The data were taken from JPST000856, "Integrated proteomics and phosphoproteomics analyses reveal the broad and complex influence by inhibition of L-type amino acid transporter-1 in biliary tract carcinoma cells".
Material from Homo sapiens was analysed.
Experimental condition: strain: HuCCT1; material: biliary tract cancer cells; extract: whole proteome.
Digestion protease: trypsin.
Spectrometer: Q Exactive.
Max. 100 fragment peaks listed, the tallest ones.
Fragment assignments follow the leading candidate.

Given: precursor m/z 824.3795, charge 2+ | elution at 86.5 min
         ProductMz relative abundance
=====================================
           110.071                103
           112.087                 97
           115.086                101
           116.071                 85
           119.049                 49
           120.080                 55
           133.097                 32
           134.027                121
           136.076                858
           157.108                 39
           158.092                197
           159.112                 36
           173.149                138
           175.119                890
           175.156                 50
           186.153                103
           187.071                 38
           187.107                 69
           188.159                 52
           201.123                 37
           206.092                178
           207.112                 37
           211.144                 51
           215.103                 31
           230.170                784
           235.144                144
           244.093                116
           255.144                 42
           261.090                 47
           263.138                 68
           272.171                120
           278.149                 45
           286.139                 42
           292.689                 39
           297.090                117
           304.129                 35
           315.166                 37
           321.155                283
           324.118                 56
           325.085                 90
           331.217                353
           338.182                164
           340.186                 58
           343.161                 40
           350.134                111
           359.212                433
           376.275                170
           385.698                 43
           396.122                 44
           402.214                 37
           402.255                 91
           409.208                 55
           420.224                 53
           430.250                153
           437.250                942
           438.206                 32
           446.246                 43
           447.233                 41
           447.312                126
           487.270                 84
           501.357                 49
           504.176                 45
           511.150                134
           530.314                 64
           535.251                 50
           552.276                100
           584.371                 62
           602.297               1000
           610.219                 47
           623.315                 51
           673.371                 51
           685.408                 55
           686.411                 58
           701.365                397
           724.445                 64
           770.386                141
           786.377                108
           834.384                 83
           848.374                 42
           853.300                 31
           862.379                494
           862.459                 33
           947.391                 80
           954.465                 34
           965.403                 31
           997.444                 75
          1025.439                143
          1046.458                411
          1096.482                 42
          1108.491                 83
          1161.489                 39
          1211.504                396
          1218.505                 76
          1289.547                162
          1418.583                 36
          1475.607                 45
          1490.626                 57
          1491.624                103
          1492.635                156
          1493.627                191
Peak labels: none
Best hit: no reliable match